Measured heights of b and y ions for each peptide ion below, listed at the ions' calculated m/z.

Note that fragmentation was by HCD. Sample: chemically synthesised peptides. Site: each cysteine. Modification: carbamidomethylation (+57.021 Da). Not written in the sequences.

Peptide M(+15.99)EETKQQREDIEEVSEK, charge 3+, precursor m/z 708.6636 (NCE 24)
147.113	37	y1
276.155	9	y2
277.085	33	b2
363.187	22	y3
406.128	31	b3
462.256	32	y4
591.298	19	y5
617.302	25	y10²⁺
646.283	76	b10²⁺
681.331	49	y11²⁺
720.341	10	y6
745.360	60	y12²⁺
767.346	28	b12²⁺
809.408	26	y13²⁺
831.867	77	b13²⁺
833.425	32	y7
859.931	82	y14²⁺
881.402	37	b14²⁺
924.453	100	y15²⁺
989.439	69	b16²⁺

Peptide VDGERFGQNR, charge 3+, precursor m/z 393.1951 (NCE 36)
175.119	33	y1
215.103	6	b2
289.162	6	y2
389.209	18	y6²⁺
417.220	8	y3
453.731	3	y7²⁺
474.242	48	y4
482.241	100	y8²⁺
539.755	44	y9²⁺
621.310	56	y5
889.416	3	b8

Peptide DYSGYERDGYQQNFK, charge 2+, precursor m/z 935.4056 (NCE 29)
147.113	17	y1
279.098	14	b2
294.181	32	y2
366.130	4	b3
408.224	25	y3
536.283	11	y4
578.281	7	y9²⁺
586.214	3	b5
664.341	8	y5
667.768	3	b11²⁺
724.334	3	y11²⁺
731.797	8	b12²⁺
752.844	12	y12²⁺
788.819	8	b13²⁺
796.360	30	y13²⁺
862.353	16	b14²⁺
871.358	8	b7
877.892	100	y14²⁺
884.426	26	y7
986.385	23	b8
999.453	8	y8
1043.406	2	b9
1155.554	4	y9
1206.470	20	b10
1334.528	36	b11
1462.587	21	b12
1504.682	3	y12
1576.630	24	b13
1591.714	3	y13
1723.698	8	b14

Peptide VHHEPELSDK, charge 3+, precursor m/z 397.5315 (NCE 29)
147.113	95	y1
237.135	37	b2
252.122	13	b4²⁺
262.140	42	y2
300.648	45	b5²⁺
344.679	82	y6²⁺
349.172	90	y3
365.169	37	b6²⁺
374.194	100	b3
462.256	95	y4
477.730	40	y8²⁺
503.236	56	b4
546.259	52	y9²⁺
591.298	45	y5
688.351	50	y6
729.331	28	b6
817.394	11	y7

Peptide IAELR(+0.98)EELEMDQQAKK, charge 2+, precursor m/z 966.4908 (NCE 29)
147.113	5	y1
185.128	30	b2
275.208	7	y2
314.171	84	b3
346.245	12	y3
427.255	31	b4
474.303	9	y4
584.340	5	b5
602.362	28	y5
674.824	5	y11²⁺
717.389	23	y6
809.909	18	y13²⁺
848.429	35	y7
874.430	7	y14²⁺
909.949	6	y15²⁺
977.472	48	y8
1090.556	48	y9
1219.599	40	y10
1330.620	16	b11
1348.641	100	y11
1505.726	7	y12

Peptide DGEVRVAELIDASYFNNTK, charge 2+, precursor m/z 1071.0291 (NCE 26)
248.160	8	y2
362.203	10	y3
476.246	11	y4
623.315	14	y5
786.378	4	y6
856.416	10	b8
873.410	12	y7
920.484	30	y16²⁺
944.447	36	y8
947.453	2	b17²⁺
969.500	9	b9
997.976	9	b18²⁺
1013.516	100	y18²⁺
1059.474	15	y9
1082.584	25	b10
1172.558	3	y10
1197.611	38	b11
1268.648	10	b12
1285.642	8	y11
1355.680	9	b13
1518.743	9	b14
1665.812	4	b15

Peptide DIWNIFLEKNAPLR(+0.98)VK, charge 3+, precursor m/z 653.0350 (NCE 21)
229.118	20	b2
307.205	3	y5²⁺
415.198	3	b3
528.314	2	y9²⁺
529.241	2	b4
584.856	2	y10²⁺
613.403	10	y5
637.332	3	b10²⁺
642.325	3	b5
658.390	11	y11²⁺
672.851	4	b11²⁺
714.932	5	y12²⁺
771.954	22	y13²⁺
864.993	100	y14²⁺

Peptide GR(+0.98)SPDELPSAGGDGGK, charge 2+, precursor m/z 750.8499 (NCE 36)
147.113	1	y1
204.134	2	y2
215.114	10	b2
261.156	9	y3
302.146	10	b3
373.177	2	y9²⁺
376.183	4	y4
433.204	5	y5
490.226	16	y6
561.263	11	y7
600.281	5	y13²⁺
648.295	8	y8
649.286	2	b14²⁺
745.348	100	y9
858.432	13	y10
987.474	6	y11
1102.501	5	y12
1199.554	11	y13
1286.586	4	y14

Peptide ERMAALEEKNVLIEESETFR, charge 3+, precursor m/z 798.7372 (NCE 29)
175.119	7	y1
286.151	2	b2
322.187	2	y2
423.235	6	y3
488.229	4	b4
529.769	8	b9²⁺
552.278	5	y4
559.266	12	b5
562.285	2	y9²⁺
586.790	50	b10²⁺
636.324	45	b11²⁺
639.310	25	y5
672.350	26	b6
692.866	27	b12²⁺
732.888	7	y12²⁺
749.408	13	b13²⁺
768.352	33	y6
797.410	6	y13²⁺
801.392	41	b7
813.930	7	b14²⁺
878.451	3	b15²⁺
897.395	88	y7
930.435	48	b8
1010.479	100	y8
1058.530	29	b9
1123.563	88	y9
1172.573	5	b10
1222.631	27	y10
1336.674	24	y11

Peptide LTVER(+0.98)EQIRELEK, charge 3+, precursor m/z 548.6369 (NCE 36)
147.113	87	y1
215.139	100	b2
276.155	46	y2
337.695	2	y5²⁺
389.239	23	y3
394.237	1	y6²⁺
443.250	1	b4
458.267	12	y7²⁺
518.282	10	y4
522.788	52	y8²⁺
563.814	1	b9²⁺
601.330	32	y9²⁺
665.852	57	y10²⁺
674.383	52	y5
684.878	7	b11²⁺
715.386	54	y11²⁺
749.399	12	b12²⁺
765.910	28	y12²⁺
787.467	36	y6
915.526	48	y7
970.520	1	b8
1044.568	88	y8
1126.621	3	b9
1201.654	9	y9
1255.664	3	b10
1330.696	5	y10

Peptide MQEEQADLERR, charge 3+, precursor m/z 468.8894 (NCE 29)
166.114	4	y2²⁺
175.119	7	y1
260.106	12	b2
287.177	15	y4²⁺
331.220	8	y2
344.690	2	y5²⁺
380.209	4	y6²⁺
389.149	1	b3
444.238	12	y7²⁺
508.760	21	y8²⁺
573.281	100	y9²⁺
637.310	51	y10²⁺